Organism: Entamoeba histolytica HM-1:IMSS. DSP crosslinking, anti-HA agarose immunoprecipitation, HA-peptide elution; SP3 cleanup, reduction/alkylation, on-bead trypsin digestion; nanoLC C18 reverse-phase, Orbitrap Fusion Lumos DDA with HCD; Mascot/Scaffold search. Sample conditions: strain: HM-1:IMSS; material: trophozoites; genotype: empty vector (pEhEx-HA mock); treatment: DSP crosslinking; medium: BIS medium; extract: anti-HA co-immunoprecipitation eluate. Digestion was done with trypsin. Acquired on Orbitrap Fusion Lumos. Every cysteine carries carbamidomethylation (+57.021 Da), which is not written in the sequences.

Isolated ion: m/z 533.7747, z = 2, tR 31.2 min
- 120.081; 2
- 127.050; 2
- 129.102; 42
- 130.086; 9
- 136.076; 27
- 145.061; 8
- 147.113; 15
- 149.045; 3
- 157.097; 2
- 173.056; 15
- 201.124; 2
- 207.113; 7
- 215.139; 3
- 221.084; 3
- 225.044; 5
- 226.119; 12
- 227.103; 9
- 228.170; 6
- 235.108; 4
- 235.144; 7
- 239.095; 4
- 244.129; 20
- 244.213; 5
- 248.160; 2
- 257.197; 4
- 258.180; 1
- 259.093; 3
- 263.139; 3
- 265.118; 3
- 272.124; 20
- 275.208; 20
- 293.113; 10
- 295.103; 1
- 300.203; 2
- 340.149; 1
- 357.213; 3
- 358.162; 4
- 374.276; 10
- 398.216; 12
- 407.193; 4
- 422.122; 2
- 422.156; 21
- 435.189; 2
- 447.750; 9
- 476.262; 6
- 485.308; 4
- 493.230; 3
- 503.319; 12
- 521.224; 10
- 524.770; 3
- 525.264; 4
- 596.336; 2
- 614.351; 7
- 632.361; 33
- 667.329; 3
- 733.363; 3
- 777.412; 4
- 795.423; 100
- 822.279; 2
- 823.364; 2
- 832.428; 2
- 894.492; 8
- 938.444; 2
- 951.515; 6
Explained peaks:
mz,ion
147.113,y1
275.208,y2
374.276,y3
503.319,y4
632.361,y5
795.423,y6
398.216,y6²⁺
894.492,y7
447.750,y7²⁺
951.515,y8
476.262,y8²⁺
173.056,b2
272.124,b3
435.189,b4
129.102,y1-H2O
130.086,y1-NH3
257.197,y2-H2O
258.180,y2-NH3
485.308,y4-H2O
614.351,y5-H2O
777.412,y6-H2O
145.061,a2
244.129,a3
407.193,a4
524.770,precursor-H2O²⁺
525.264,precursor-NH3²⁺
157.097,int. GV
228.170,int. VK
235.144,int. VY-CO
259.093,int. EE
263.139,int. VY
265.118,int. YE-CO
293.113,int. YE
340.149,int. EEV-H2O
357.213,int. EVK
358.162,int. EEV
422.156,int. YEE
521.224,int. VYEE
136.076,imm(Y)
Candidate: N[Deamidated]GVYEEVKK
Probability correct: 0.99
Runners-up: none
Molecular formula: C47H75N11O17
Error: +0.6 ppm
Intensity explained: 85%
Bonds covered: 8 of 8
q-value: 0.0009
Precursor neutral mass: 1065.535 Da
Stretches of unproven order: none